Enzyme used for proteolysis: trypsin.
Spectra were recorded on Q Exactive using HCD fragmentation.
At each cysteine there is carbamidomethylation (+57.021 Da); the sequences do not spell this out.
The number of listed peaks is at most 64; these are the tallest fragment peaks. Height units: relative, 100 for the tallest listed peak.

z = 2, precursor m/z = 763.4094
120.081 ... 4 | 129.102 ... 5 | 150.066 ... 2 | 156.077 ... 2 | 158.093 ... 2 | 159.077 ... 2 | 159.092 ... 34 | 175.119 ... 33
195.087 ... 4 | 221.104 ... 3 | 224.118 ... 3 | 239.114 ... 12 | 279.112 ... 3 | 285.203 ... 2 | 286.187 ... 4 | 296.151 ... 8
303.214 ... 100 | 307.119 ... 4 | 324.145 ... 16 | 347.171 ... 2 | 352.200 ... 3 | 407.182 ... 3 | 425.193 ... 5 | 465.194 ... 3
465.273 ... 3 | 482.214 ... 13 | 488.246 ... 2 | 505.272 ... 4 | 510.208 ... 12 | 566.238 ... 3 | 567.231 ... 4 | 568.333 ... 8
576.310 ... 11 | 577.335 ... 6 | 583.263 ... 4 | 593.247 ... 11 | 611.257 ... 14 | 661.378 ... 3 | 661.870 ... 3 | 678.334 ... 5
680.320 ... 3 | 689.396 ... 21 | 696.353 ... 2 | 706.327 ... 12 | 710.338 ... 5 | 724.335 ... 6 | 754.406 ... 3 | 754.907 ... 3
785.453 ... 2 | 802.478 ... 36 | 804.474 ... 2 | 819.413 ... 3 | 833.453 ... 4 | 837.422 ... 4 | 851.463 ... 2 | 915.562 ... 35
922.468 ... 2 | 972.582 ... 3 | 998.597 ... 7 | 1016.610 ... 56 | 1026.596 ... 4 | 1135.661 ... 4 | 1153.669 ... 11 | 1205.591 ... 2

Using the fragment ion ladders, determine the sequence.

From precursor m/z 763.4094 and charge 2+, the neutral mass comes to 1524.804 Da.

Stepping through the y ions from the C-terminus, beginning from water plus a proton (19.018):
y1 175.119: +156.101 = R
y2 303.214: +128.095 = K
y4 505.272: +202.058 = a mass that would fit A + M, or D + S
y5 576.310: +71.038 = A
y6 689.396: +113.086 = L/I
y7 802.478: +113.082 = L/I
y8 915.562: +113.084 = L/I
y9 1016.610: +101.048 = T
y10 1153.669: +137.059 = H
From the last y ion to the intact peptide (MH+): 372.14 = possibly W + W

b ions: N-terminus first, starting mass one proton (1.007):
b 510.208: +509.201 = a gap, left open
b 611.257: +101.049 = T
b 724.335: +113.078 = L/I
b 837.422: +113.087 = L/I

Combined: <372.14>HTLLLA<202.058>KR. These steps give only the mass of each gap. I and L are not distinguished.

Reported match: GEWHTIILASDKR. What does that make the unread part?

372.14: GEW, 372.143 by calculation
202.058: SD, 202.059 by calculation
Its calculated mass is 1524.805 Da, and the precursor gives 1524.804.

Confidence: 99%
Fragment matches: 175.12 [y1], 303.21 [y2], 505.27 [y4], 576.31 [y5], 689.40 [y6], 802.48 [y7], 915.56 [y8], 1016.61 [y9], 1153.67 [y10], 577.34 [y10++], 510.21 [b4], 611.26 [b5], 724.34 [b6], 837.42 [b7], 158.09 [y1-NH3], 285.20 [y2-H2O], 286.19 [y2-NH3], 488.25 [y4-NH3], 785.45 [y7-NH3], 998.60 [y9-H2O], 1135.66 [y10-H2O], 568.33 [y10-H2O++], 661.38 [y11-H2O++], 661.87 [y11-NH3++], 593.25 [b5-H2O], 706.33 [b6-H2O], 819.41 [b7-H2O], 1205.59 [b11-H2O], 159.08 [a2], 482.21 [a4], 583.26 [a5], 754.41 [parent-H2O++], 221.10 [HT-H2O internal], 239.11 [HT internal], 296.15 [WH-CO internal], 324.15 [WH internal], 352.20 [HTI internal], 407.18 [WHT-H2O internal], 425.19 [WHT internal], 159.09 [immonium W], 754.91 [parent-H2O++ isotope]